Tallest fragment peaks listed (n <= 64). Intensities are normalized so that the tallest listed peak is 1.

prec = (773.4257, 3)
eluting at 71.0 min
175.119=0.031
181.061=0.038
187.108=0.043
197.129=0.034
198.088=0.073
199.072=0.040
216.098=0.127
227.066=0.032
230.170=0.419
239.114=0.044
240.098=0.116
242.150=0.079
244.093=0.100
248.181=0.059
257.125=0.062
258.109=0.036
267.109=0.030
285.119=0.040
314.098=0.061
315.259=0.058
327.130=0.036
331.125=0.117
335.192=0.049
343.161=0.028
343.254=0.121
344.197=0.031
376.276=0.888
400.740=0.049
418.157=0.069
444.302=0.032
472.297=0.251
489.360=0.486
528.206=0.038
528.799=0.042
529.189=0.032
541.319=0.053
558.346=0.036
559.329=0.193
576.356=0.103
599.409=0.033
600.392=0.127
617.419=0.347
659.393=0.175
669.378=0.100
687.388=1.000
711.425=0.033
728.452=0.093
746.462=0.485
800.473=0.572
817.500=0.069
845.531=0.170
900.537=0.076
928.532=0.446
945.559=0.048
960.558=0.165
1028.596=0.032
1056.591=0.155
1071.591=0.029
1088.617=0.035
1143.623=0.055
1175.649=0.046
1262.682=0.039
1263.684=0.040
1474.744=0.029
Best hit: (+229.16)-LESQLQQSSQDVEQLK(+229.16) (prob. 0.99)
Error: +0.9 ppm | Bond coverage: 15 of 15 | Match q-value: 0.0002 | Precursor neutral mass: 2317.255 Da
Matched peaks: y1 +K(+229.16) = 376.276, y2 +L = 489.360, y3 +Q = 617.419, y4 +E = 746.462, y5 +V = 845.531, y6 +D = 960.558, y7 +Q = 1088.617, y8 +S = 1175.649, y9 +S = 1262.682, b1 +(+229.16)-L = 343.254, b2 +E = 472.297, b3 +S = 559.329, b4 +Q = 687.388, b5 +L = 800.473, b6 +Q = 928.532, b7 +Q = 1056.591, b8 +S = 1143.623, y3-H2O = 599.409, y3-NH3 = 600.392, y4-H2O = 728.452, y7-NH3 = 1071.591, b3-H2O = 541.319, b4-H2O = 669.378, a1 = 315.259, a2 = 444.302, a4 = 659.393, a6 = 900.537, a7 = 1028.596, int. SQ-H2O = 198.088, int. SQ = 216.098, int. EQ-H2O = 240.098, int. QL = 242.150, int. QD = 244.093, int. QQ = 257.125, int. EQ = 258.109, int. SQD = 331.125, int. QDV = 343.161, int. SSQD = 418.157, whole tag = 230.170, y9 isotope = 1263.684

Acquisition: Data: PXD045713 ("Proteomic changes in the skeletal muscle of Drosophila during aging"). In terms of species, the sample is from Drosophila melanogaster. The sample: run type: fraction series; strain: w1118; material: thorax (skeletal muscle), male; mixed conditions: age 1 week and 8 weeks; fraction: 11. Proteins were digested with trypsin. Tandem mass spectra were obtained on Orbitrap Fusion by means of HCD fragmentation.